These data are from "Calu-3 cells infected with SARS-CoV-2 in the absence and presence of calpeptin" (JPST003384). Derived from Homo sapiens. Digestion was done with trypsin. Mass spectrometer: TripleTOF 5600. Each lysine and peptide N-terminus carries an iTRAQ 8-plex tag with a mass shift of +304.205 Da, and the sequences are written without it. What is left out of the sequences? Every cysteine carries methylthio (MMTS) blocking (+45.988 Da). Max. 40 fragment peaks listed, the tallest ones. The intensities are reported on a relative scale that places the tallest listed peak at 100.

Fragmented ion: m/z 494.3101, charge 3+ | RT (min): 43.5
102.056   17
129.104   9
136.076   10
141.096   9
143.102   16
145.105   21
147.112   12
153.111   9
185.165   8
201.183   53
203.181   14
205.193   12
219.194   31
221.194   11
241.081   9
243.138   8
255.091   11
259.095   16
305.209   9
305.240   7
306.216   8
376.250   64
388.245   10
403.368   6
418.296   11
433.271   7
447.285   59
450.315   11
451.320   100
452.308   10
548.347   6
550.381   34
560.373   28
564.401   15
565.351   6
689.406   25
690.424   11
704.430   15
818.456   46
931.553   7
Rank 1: AALEELVK
Assignment confidence: 99%
Competing matches: none
Modifications: only the fixed ones
Elemental formula: C53[13C]14H117N15[15N]2O19
Calculated monoisotopic mass: 1479.9122 Da
Mass error: -2.5 ppm
Explained intensity: 54%
Bonds covered: 7 of 7
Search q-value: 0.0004
Precursor neutral mass: 1479.908 Da
Order not shown by the fragments: none
Labelled peaks:
451.32 → y1
550.38 → y2
376.25 → b1
447.29 → b2
560.37 → b3
689.41 → b4
818.46 → b5
931.55 → b6
388.25 → y4-NH3 2+
241.08 → EE-H2O internal
259.10 → EE internal
102.06 → imm. E